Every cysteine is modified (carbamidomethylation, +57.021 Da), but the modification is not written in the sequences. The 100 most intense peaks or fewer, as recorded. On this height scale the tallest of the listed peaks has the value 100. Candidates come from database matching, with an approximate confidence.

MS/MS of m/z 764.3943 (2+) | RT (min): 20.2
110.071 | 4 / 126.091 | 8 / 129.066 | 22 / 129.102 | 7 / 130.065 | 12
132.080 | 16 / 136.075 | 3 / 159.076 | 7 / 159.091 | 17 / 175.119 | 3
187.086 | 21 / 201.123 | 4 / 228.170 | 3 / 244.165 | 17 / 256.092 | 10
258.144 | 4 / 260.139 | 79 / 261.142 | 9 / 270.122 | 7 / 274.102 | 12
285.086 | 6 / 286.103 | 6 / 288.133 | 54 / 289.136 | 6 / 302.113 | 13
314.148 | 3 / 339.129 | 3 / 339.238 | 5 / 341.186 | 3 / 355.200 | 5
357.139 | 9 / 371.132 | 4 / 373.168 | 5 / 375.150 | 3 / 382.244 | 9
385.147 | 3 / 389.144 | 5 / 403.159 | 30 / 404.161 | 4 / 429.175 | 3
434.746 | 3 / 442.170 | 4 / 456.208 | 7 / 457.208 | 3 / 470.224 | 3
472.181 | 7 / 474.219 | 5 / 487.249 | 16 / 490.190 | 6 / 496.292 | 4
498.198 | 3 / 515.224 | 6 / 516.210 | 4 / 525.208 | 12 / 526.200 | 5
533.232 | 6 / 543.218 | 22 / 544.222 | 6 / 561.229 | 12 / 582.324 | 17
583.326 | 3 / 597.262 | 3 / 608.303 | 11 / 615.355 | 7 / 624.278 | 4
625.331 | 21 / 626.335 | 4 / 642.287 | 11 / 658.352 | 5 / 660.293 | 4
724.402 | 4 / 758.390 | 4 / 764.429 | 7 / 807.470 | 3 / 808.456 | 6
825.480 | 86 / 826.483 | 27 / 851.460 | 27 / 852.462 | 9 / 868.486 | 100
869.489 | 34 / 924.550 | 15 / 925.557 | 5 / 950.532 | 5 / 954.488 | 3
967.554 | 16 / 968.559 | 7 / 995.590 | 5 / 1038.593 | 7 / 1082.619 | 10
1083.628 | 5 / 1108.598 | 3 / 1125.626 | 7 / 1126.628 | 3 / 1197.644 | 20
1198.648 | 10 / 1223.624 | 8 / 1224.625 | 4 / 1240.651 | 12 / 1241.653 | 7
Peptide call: TWDSAVPLK[Carbamyl]NEPK
Chance of being right: 90%
Modified residues: carbamylation on K9
Formula: C68H106N18O22
Monoisotopic mass: 1526.7729 Da
Share of listed intensity explained: 60%
Bonds covered: 8 of 12
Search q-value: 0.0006
Protein's organism: Streptomyces coelicolor
Precursor neutral mass: 1526.774 Da
Order not fixed by the main ion series: T1-W2, P7-L8, N10-E11, P12-K13
Fragment assignments:
129.102: y1-H2O
159.076: SA internal
159.091: immonium W
244.165: y2
256.092: DSA-H2O internal
258.144: SAV internal
260.139: a2
261.142: a2 M+1
270.122: b2-H2O
274.102: DSA internal
288.133: b2
289.136: b2 M+1
302.113: WD internal
355.200: y3-H2O
371.132: WDS-H2O internal
373.168: DSAV internal
382.244: PLK[Carbamyl] internal
385.147: b3-H2O
389.144: WDS internal
403.159: b3
404.161: b3 M+1
434.746: y7^2
470.224: y4-NH3
472.181: b4-H2O
487.249: y4
490.190: b4
533.232: a5
543.218: b5-H2O
544.222: b5-H2O M+1
561.229: b5
625.331: PLK[Carbamyl]NE internal
626.335: PLK[Carbamyl]NE internal M+1
642.287: b6-H2O
658.352: y5
660.293: b6
851.460: y7-NH3
852.462: y7-NH3 M+1
868.486: y7
869.489: y7 M+1
950.532: y8-NH3
967.554: y8
968.559: y8 M+1
1038.593: y9
1108.598: y10-NH3
1125.626: y10
1126.628: y10 M+1
1223.624: y11-NH3
1224.625: y11-NH3 M+1
1240.651: y11
1241.653: y11 M+1

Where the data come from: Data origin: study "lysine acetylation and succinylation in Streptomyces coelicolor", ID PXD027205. Sample: Streptomyces coelicolor. Recorded for this sample: strain: M145; material: mycelium cells; medium: TSB with 50 mM glucose; time: log phase, 2 days. enzyme=trypsin. Acquisition details: instrument Q Exactive HF-X, fragmentation HCD.